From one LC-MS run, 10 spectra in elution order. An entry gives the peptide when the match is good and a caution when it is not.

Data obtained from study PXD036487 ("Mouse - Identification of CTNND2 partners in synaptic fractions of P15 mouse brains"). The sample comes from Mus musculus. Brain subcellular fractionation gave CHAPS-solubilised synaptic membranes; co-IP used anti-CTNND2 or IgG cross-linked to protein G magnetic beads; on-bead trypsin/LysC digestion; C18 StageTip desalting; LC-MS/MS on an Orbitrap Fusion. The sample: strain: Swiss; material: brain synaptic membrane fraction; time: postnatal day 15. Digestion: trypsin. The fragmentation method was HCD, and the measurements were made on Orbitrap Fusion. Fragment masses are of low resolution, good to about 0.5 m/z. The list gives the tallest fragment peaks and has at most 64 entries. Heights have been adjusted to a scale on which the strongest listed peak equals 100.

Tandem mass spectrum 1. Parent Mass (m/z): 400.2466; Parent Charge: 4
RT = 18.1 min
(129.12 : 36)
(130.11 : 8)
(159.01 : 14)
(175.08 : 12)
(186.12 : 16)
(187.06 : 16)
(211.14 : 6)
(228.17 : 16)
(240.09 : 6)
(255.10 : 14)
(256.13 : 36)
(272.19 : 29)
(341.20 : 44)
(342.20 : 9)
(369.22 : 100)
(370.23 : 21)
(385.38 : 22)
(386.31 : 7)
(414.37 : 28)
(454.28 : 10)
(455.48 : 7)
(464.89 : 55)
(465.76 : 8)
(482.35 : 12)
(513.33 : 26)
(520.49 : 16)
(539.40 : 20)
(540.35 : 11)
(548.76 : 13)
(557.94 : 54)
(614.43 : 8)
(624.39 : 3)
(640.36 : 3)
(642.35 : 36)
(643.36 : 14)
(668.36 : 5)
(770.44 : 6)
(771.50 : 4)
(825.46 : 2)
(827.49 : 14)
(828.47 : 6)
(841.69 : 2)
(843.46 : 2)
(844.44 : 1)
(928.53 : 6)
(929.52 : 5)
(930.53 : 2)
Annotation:
129.12 b2++
175.08 y1
240.09 b2-NH3
Plausible peptides:
1. QQLLVSLKVALETR | 0.45
2. INVSVSKNLNLKLR | 0.05
More than one sequence is compatible with the scan.

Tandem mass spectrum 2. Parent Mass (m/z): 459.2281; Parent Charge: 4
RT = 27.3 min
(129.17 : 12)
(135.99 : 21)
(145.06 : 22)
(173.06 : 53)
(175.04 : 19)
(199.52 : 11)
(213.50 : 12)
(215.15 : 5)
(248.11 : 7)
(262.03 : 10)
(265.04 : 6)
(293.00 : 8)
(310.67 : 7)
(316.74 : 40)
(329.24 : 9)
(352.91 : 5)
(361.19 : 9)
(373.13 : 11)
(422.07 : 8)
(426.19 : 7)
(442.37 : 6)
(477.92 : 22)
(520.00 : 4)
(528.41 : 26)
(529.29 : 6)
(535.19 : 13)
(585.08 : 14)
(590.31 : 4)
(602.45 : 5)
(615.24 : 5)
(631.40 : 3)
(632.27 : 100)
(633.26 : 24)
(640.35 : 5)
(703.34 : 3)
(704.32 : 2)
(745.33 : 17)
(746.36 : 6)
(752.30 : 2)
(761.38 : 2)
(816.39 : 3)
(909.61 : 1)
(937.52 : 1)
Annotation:
175.04 y1
213.50 y4++
265.04 y5++
329.24 y3 or b4
426.19 y4
640.35 y7-NH3
Plausible peptides:
1. GEAAAGIAGPGPVEAGCPGPR | 0.90
Modified residues: none | Chemical formula: C77H124N24O26S | Protein match: XK-related protein 7 (Xkr7, Q5GH64)

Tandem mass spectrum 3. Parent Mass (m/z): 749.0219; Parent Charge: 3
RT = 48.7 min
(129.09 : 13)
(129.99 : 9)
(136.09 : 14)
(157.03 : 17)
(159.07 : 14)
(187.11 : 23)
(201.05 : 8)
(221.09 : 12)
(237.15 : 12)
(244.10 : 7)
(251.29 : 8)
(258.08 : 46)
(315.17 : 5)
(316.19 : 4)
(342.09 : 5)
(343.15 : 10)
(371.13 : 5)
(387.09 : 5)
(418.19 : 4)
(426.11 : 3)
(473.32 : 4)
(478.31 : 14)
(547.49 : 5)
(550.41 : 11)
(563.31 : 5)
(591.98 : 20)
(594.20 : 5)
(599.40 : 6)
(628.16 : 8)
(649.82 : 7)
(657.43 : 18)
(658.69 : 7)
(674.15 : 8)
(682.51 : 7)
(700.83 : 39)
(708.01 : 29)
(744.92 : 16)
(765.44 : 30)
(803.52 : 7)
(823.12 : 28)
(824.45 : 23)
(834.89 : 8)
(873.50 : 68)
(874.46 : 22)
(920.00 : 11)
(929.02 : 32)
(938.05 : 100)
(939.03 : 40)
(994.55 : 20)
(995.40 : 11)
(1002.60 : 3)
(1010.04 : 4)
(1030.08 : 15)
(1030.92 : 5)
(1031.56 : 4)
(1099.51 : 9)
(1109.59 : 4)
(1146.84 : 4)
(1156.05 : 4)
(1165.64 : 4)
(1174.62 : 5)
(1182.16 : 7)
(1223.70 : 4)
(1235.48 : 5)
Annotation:
157.03 y1-H2O
159.07 a2
187.11 b2
258.08 b3
343.15 y3-H2O or a4
371.13 b4
478.31 y9++
563.31 y11++
591.98 y12++
657.43 y13++
708.01 y14++
765.44 y15++
823.12 y16++
873.50 y17++
929.02 y18-H2O++
938.05 y18++
994.55 y19++
1030.08 y20++
1165.64 y12-NH3
Plausible peptides:
1. GEAIETDDTMGGIPAVNGRGER | 0.99
Modified residues: none | Chemical formula: C90H149N29O36S | Protein match: Phosphatidylinositol 4-phosphate 5-kinase type-1 gamma (Pip5k1c, O70161)

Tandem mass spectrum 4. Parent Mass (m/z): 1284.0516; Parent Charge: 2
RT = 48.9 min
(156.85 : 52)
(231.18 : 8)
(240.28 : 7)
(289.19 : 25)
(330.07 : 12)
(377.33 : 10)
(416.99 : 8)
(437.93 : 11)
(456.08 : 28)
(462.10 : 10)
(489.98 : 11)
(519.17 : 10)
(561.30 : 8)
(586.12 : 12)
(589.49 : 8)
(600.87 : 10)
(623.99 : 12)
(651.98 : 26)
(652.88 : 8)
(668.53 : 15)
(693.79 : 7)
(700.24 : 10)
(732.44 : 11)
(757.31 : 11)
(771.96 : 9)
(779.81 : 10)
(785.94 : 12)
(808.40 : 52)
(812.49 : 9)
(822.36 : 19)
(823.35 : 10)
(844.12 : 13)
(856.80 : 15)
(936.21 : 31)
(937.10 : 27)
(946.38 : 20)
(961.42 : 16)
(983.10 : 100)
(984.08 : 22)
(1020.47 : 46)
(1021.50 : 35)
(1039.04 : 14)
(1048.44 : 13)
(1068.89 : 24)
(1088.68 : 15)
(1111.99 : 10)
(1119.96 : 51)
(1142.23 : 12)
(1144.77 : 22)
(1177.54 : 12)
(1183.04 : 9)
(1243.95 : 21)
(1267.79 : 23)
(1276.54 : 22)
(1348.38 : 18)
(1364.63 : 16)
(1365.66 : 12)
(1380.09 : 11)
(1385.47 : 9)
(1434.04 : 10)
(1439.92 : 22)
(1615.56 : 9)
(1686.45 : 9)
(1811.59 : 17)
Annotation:
289.19 y2
330.07 b3
456.08 b5-H2O
700.24 b7
808.40 y7
983.10 y18++
1020.47 y9
1021.50 y9 M+1
1119.96 y21++
1364.63 y12
1365.66 y12 M+1
Plausible peptides:
1. (+42.01)-ATDSGEPASTEDSEKPDGVSFENR | 0.90
Modified residues: acetylation on the N-terminus | Chemical formula: C104H159N29O47 | Protein match: Serine/threonine-protein kinase WNK3 (Wnk3, Q80XP9)

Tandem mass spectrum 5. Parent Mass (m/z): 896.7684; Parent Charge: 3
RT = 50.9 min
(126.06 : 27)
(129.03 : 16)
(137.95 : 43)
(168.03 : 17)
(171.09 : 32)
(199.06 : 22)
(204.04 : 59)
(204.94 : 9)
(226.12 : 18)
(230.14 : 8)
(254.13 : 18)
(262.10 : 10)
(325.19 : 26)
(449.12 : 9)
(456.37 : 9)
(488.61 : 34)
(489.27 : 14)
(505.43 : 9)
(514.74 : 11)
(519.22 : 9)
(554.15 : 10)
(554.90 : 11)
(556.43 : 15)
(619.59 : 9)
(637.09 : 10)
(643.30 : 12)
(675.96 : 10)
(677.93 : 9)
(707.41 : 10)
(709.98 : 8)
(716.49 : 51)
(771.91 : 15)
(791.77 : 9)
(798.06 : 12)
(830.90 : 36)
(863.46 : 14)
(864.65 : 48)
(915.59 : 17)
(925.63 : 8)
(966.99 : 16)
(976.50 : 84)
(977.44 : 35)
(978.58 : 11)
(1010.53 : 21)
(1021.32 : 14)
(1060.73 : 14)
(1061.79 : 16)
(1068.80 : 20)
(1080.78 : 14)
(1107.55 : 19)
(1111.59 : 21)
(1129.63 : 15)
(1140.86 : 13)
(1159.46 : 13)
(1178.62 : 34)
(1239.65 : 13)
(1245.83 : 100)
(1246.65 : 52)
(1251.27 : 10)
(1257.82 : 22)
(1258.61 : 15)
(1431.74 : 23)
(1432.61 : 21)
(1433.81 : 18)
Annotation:
171.09 a2
199.06 b2
519.22 y4
643.30 b6
677.93 b13++
707.41 y14-H2O++
716.49 y14++
791.77 b16++
830.90 y16++
863.46 y25+++
915.59 b9
976.50 y9
977.44 y9 M+1
1010.53 b10-H2O
1107.55 y10
1111.59 b11-H2O
1129.63 b11
1178.62 y11
1239.65 b12-H2O
1245.83 y24++
1431.74 y14
1432.61 y14 M+1
Plausible peptides:
1. TPPPSYNSALTQPGVAMPTSGDSERK | 0.90
Modified residues: none | Chemical formula: C114H182N32O41S | Protein match: UV radiation resistance-associated protein (Uvrag, Q8K245)

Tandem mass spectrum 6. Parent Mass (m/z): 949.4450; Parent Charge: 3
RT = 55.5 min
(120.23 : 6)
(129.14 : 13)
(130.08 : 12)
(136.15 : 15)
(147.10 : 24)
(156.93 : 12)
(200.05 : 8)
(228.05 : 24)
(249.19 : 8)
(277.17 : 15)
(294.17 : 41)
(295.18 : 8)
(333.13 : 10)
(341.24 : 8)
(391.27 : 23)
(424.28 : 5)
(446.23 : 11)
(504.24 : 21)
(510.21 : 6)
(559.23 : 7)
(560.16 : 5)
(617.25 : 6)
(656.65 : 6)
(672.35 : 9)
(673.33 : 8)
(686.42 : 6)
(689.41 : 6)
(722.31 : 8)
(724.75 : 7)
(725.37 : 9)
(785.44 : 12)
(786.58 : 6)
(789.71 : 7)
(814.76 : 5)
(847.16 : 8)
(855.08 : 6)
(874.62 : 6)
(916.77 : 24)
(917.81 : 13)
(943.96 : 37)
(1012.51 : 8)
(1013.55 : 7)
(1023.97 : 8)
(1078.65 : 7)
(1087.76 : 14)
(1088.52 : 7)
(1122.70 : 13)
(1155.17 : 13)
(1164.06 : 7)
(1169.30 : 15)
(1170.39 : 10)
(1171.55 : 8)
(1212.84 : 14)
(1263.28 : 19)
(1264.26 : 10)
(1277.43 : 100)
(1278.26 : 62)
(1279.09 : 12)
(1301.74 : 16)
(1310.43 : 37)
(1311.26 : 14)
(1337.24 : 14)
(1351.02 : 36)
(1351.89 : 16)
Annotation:
120.23 F immonium
129.14 y1-H2O
136.15 Y immonium
147.10 y1
200.05 a2
228.05 b2
277.17 y2-NH3
294.17 y2
510.21 y4
689.41 y10++
724.75 y11++
785.44 y6-NH3
786.58 y6-NH3 M+1
789.71 y12++
916.77 y22+++
1012.51 b9
1078.65 b18-H2O++
1087.76 b18++
1169.30 b19++
1212.84 b20++
1277.43 b21++
1310.43 y21++
1351.02 b22++
Plausible peptides:
1. VQAEAERLDQEEAQYQREYSEFK | 0.90
Modified residues: none | Chemical formula: C122H184N34O45 | Protein match: Beclin-1 (Becn1, O88597)

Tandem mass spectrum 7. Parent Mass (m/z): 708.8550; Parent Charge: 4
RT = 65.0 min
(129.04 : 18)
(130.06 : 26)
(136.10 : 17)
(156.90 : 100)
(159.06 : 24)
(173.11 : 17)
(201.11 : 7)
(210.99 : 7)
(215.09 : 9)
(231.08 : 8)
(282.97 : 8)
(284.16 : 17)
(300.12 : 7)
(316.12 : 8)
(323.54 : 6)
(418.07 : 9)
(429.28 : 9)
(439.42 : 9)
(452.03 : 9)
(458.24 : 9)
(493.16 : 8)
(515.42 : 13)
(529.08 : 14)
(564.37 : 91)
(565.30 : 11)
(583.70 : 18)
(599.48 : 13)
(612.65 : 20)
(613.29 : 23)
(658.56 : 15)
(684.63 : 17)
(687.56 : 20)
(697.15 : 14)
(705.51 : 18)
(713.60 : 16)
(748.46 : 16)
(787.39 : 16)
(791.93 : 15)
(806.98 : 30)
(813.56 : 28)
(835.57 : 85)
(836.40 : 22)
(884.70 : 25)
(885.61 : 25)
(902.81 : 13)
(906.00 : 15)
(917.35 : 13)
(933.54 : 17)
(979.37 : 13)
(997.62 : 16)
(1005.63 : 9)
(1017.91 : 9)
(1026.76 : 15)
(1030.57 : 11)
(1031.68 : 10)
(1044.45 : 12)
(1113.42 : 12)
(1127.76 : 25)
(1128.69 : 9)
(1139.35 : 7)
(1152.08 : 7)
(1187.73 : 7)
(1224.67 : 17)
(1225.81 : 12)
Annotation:
130.06 y1-NH3
159.06 W immonium
300.12 b3-NH3
418.07 b4
564.37 y10++
687.56 y6
806.98 y15++
835.57 y16++
933.54 y8
1026.76 y19++
1127.76 y10
1128.69 y10 M+1
1224.67 y11
1225.81 y11 M+1
Plausible peptides:
1. STQTESFPWVGGETTPGHFVLSSPRK | 0.90
Modified residues: none | Chemical formula: C127H190N34O40 | Protein match: RAS guanyl-releasing protein 1 (Rasgrp1, Q9Z1S3)

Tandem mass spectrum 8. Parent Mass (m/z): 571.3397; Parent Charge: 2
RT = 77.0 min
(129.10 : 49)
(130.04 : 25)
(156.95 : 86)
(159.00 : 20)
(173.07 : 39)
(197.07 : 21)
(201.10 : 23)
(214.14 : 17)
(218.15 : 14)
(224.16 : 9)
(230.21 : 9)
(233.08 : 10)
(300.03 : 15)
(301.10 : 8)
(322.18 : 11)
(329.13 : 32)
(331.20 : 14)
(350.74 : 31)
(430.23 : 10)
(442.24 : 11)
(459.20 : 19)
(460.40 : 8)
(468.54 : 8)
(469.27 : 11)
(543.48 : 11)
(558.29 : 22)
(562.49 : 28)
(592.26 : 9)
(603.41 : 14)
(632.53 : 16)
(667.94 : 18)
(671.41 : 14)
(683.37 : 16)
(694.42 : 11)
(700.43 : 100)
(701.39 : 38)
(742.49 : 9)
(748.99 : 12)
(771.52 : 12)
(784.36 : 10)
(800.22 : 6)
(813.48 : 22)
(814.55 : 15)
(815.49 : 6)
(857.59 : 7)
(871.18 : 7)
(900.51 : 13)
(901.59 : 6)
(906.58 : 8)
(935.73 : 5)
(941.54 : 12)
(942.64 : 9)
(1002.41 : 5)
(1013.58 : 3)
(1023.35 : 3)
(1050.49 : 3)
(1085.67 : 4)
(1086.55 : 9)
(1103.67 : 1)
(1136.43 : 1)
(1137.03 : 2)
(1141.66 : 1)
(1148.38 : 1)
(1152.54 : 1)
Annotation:
156.95 y1-H2O
173.07 a2
201.10 b2
322.18 y2
329.13 b3
350.74 y6++
442.24 b4
562.49 prec-H2O++
603.41 y5
683.37 y6-NH3
700.43 y6
701.39 y6 M+1
813.48 y7
941.54 y8
942.64 y8 M+1
Plausible peptides:
1. SIQLPPLAFR | 0.99
Modified residues: none | Chemical formula: C54H88N14O13 | Protein match: 3',5'-cyclic-AMP phosphodiesterase 4D (Pde4d, Q01063)

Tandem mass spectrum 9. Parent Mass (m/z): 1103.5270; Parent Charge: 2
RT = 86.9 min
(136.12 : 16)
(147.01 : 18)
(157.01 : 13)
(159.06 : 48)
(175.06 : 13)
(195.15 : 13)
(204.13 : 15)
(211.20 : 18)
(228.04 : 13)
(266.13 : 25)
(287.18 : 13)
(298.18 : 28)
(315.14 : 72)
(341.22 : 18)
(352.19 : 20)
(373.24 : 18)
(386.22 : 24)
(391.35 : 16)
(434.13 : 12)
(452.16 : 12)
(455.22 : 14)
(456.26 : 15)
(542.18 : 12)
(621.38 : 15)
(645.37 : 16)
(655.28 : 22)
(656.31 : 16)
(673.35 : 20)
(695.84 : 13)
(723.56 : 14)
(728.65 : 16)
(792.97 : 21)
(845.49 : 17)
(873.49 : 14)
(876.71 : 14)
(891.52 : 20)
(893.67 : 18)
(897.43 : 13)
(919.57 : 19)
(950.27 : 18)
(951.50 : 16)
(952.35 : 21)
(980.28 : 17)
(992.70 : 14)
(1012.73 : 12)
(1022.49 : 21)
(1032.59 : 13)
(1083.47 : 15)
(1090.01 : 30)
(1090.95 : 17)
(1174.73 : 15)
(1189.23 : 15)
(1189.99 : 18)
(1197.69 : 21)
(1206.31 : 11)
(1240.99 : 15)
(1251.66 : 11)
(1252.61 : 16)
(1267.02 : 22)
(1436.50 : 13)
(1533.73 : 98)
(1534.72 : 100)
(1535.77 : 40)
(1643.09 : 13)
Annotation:
147.01 y1
287.18 a2
298.18 b2-NH3
315.14 b2
373.24 y3-H2O
386.22 b3
391.35 y3
455.22 b4-H2O
456.26 b4-NH3
542.18 b5-H2O
645.37 a6
655.28 b6-H2O
673.35 b6
919.57 y8
1022.49 y9
1533.73 y14
1534.72 y14 M+1
Plausible peptides:
1. WQASSLPADDLCTENAIMLK | 0.90
Modified residues: none | Chemical formula: C95H152N24O32S2 | Protein match: Cytoplasmic dynein 1 heavy chain 1 (Dync1h1, Q9JHU4)

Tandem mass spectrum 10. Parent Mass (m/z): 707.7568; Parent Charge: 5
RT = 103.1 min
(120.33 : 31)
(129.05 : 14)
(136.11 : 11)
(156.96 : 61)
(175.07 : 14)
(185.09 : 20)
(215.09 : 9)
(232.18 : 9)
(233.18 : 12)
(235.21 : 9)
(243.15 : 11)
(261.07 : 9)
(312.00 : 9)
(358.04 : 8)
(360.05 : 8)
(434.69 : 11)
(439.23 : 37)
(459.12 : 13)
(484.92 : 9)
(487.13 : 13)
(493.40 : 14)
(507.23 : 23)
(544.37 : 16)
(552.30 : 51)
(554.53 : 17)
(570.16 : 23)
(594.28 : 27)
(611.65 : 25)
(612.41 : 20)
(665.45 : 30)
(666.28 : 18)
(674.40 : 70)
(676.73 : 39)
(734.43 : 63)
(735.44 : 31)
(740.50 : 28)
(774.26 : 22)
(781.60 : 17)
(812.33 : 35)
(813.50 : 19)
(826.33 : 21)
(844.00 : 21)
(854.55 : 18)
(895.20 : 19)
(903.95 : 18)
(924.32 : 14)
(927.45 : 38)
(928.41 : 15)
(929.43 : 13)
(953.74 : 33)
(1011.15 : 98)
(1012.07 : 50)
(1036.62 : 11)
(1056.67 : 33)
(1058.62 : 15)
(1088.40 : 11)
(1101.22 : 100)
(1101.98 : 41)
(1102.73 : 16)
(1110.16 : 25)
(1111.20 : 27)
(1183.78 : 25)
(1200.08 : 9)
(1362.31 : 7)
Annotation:
120.33 F immonium
136.11 Y immonium
156.96 y1-H2O
175.07 y1
439.23 y3
507.23 b9++
552.30 y4
570.16 b15+++
665.45 y5
674.40 b18+++
740.50 b20+++
812.33 y6
813.50 y6 M+1
854.55 b15++
903.95 b16++
927.45 y7
928.41 y7 M+1
953.74 b17++
1011.15 b18++
1056.67 y8
1101.22 b20-H2O++
1110.16 b20++
1183.78 b21++
1362.31 b24++
Plausible peptides:
1. GTSERLTMHLVEEHSVVDPTFIEDFLLTYR | 0.90
Modified residues: none | Chemical formula: C158H244N40O50S | Protein match: Rap guanine nucleotide exchange factor 2 (Rapgef2, Q8CHG7)